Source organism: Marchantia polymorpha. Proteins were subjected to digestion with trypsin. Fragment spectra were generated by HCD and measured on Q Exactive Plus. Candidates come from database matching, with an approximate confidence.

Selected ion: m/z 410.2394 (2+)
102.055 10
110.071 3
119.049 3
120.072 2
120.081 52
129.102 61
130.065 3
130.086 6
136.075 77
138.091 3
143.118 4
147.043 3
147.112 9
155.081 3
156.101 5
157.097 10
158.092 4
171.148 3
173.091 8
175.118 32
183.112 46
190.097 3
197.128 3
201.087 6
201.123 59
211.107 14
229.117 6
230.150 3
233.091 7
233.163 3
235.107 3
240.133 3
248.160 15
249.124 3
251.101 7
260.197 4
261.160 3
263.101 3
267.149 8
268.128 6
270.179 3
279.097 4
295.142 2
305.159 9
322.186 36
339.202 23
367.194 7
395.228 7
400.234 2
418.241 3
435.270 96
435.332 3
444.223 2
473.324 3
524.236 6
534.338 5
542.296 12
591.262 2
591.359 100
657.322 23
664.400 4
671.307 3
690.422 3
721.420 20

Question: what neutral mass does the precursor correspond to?
Multiplying (m/z − 1.00728) by 2 gives a neutral mass of 818.464 Da.

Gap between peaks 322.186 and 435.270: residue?
The gap amounts to 113.084; the matching residue is leucine or isoleucine (L/I) at residue mass 113.084.

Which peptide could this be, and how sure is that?
EVGVLFR
Match confidence: very high
Competing matches: none close

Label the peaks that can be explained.
175.118	y1
322.186	y2
435.270	y3
534.338	y4
591.359	y5
690.422	y6
229.117	b2
158.092	y1-NH3
305.159	y2-NH3
418.241	y3-NH3
211.107	b2-H2O
268.128	b3-H2O
367.194	b4-H2O
102.055	a1
201.123	a2
129.102	VG-CO internal
157.097	VG internal
233.163	LF-CO internal
261.160	LF internal
270.179	GVL internal
120.081	immonium F